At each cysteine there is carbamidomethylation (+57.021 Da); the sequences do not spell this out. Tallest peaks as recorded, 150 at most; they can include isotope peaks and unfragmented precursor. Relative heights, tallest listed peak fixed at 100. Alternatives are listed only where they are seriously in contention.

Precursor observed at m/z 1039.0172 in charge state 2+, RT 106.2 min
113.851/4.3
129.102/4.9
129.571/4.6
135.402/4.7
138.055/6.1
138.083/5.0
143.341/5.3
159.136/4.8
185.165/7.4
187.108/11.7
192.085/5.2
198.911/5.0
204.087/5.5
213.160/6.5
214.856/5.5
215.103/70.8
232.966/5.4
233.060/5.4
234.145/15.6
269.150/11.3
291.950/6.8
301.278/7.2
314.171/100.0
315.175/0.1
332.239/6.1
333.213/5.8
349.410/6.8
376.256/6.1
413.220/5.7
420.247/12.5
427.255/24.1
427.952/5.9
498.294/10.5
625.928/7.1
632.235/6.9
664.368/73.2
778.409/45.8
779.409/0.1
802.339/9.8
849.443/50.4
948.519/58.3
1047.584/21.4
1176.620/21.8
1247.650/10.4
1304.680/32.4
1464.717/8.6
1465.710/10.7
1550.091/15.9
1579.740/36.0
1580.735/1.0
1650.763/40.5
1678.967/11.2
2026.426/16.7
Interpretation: DVVIADCGAEVVANPFSVSK (99%)
Modifications: only the fixed ones
Formula: C90H145N23O31S
Calculated monoisotopic mass: 2076.0198 Da
Error: +0.0 ppm
Intensity explained: 78%
Bonds covered: 16 of 19
Identified fragments: 129.102 = y1-H2O, 185.165 = internal VI-CO, 187.108 = a2, 213.160 = internal VI, 215.103 = b2, 234.145 = y2, 314.171 = b3, 315.175 = b3 iso1, 333.213 = y3, 420.247 = y4, 427.255 = b4, 498.294 = b5, 664.368 = y6, 778.409 = y7, 779.409 = y7 iso1, 849.443 = y8, 948.519 = y9, 1047.584 = y10, 1176.620 = y11, 1247.650 = y12, 1304.680 = y13, 1464.717 = y14, 1465.710 = y14 iso1, 1579.740 = y15, 1580.735 = y15 iso1, 1650.763 = y16

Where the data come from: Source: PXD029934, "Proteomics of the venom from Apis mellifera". The sample material stems from Apis mellifera. The sample: material: crude venom. The digest was prepared with trypsin. Measurements were performed with Q Exactive HF-X as the instrument.